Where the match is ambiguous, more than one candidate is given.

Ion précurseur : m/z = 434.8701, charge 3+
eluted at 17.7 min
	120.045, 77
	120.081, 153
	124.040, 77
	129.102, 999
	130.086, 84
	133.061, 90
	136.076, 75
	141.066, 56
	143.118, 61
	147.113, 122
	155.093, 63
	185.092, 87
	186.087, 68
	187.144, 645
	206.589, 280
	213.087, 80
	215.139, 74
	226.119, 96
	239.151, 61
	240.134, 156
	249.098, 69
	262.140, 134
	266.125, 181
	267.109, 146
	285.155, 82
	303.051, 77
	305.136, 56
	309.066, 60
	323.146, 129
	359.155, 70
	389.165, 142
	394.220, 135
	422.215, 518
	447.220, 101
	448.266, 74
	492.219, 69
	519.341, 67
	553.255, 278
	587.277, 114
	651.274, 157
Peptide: HQGVMVGM[+15.9949]GQKD
Assignment confidence: confident
Elemental formula: C52H87N17O18S2
Calculated mass: 1301.5856 Da
Observed mass: 1301.588 Da
Specificity: one end was not made by the enzyme
Stretches of unproven order: H1-Q2, G7-M8, G9-Q10, K11-D12
Peaks accounted for: 262.14 y2, 447.22 y4, 651.27 y6, 266.13 b2, 323.15 b3, 422.22 b4, 553.26 b5, 587.28 y6-CH4SO, 249.10 b2-NH3, 305.14 b3-H2O, 394.22 a4, 285.16 int QGV

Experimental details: Species sampled: Homo sapiens. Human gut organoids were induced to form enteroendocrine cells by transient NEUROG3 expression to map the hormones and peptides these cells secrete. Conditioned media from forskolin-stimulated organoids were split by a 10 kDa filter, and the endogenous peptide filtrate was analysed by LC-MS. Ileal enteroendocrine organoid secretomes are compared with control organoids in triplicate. The sample: material: organoid conditioned medium; treatment: forskolin; dose: 10 µM; time: 24 h secretion after 5 days differentiation; extract: 10 kDa filtrate, endogenous peptides. The protease here was trypsin. Peptides were fragmented with HCD and the spectra were recorded on Q Exactive HF.